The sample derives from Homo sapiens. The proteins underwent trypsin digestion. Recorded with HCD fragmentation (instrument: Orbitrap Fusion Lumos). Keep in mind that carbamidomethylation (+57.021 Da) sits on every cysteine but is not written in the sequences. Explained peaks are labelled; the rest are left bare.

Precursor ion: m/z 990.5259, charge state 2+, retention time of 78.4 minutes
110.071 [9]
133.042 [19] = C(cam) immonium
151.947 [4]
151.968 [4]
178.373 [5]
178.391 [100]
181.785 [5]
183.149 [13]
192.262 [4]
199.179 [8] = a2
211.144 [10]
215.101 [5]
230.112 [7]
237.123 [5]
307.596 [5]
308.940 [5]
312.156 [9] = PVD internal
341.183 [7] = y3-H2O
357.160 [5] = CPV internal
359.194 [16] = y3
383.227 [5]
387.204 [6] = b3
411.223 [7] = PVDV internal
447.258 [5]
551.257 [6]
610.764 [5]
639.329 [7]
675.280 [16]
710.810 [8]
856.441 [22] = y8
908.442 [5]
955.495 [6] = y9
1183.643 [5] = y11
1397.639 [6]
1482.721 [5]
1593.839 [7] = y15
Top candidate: LLCPVDVLDVPEGTLPDK
P(correct): 85%
Could also be: another sequence or form (confidence 15%)
Elemental formula: C88H146N20O29S; Mass error: +4.4 ppm; Backbone bonds with an ion: 5 of 17; Taxon: Homo sapiens; Precursor neutral mass: 1979.037 Da; Peptide ends: one end was not made by the enzyme; Stretches of unproven order: L1-C3, P4-V7, L8-D9, P11-L15, P16-K18